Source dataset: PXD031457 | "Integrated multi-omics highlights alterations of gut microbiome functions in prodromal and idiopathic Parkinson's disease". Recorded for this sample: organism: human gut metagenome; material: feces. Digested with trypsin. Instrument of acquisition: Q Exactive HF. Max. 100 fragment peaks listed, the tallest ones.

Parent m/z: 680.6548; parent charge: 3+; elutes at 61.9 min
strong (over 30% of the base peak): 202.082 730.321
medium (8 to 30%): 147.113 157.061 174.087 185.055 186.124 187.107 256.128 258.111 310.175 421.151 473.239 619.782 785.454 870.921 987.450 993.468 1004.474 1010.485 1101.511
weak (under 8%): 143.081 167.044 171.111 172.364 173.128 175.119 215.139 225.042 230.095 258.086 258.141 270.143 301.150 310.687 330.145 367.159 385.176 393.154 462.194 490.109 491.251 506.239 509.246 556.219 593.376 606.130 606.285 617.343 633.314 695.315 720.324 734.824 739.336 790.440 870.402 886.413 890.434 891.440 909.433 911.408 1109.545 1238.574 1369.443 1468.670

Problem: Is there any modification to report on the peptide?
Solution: Yes, report carbamidomethylation on C15.

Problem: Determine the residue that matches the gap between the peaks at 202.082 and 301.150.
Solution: A gap of 99.068 fits valine (V), residue mass 99.068.

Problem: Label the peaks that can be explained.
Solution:
m/z 147.113: y_1 +K
m/z 310.175: y_2 +Y
m/z 473.239: y_3 +Y
m/z 730.321: y_5 +PC(cam)
m/z 886.413: y_7 +GV
m/z 987.450: y_8 +T
m/z 1101.511: y_9 +N
m/z 1238.574: y_10 +H
m/z 619.782: y_10²⁺
m/z 1468.670: y_12 +TE
m/z 734.824: y_12²⁺
m/z 870.402: y_15²⁺ +TGI
m/z 202.082: b_2 +SN
m/z 301.150: b_3 +V
m/z 606.285: b_12²⁺
m/z 185.055: b_2-NH3
m/z 385.176: b_4-NH3
m/z 174.087: a_2
m/z 171.111: int. GI
m/z 215.139: int. IT
m/z 421.151: int. PC(cam)Y

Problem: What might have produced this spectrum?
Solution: SNVTGITEHNTGVPC(cam)YYK
Conf.: 99%
Alternative assignments: nothing close